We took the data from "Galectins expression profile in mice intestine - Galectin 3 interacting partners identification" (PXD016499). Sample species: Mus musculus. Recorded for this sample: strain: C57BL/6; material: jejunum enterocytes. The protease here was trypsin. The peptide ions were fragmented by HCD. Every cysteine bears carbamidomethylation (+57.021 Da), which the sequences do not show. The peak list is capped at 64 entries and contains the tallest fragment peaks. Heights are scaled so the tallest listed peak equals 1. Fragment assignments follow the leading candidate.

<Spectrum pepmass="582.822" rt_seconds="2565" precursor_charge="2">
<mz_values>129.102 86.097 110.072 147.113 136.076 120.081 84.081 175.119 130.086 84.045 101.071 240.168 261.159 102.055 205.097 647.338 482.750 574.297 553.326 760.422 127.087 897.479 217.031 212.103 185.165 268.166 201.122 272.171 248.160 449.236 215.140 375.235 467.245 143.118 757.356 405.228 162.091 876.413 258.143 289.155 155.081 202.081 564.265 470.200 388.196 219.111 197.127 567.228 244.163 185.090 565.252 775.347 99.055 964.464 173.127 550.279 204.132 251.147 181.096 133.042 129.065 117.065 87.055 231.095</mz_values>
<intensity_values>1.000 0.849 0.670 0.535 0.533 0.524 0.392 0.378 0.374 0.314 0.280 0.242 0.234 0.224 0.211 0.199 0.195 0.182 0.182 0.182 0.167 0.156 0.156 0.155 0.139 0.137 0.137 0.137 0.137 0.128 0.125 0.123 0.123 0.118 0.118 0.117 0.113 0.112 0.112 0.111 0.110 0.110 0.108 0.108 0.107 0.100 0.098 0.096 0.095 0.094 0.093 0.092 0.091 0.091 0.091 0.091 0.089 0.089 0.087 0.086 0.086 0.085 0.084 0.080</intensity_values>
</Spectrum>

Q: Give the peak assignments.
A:
ion	m/z
y1	147.11
y2	248.16
y6	647.34
y7	760.42
y8	897.48
b1	155.08
b2	268.17
b3	405.23
y1-H2O	129.10
y1-NH3	130.09
b3-NH3	388.20
a1	127.09
a2	240.17
immonium E-H2O	84.05
immonium K-NH3	84.08
immonium L/I	86.10
immonium Q	101.07
immonium E	102.06
immonium H	110.07

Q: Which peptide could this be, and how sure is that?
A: (+26)-QLHLAEAQTK 0.85

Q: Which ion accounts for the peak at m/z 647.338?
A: You are looking at y6 at m/z 647.338, which corresponds to the last 6 residues (AEAQTK), charge 1+.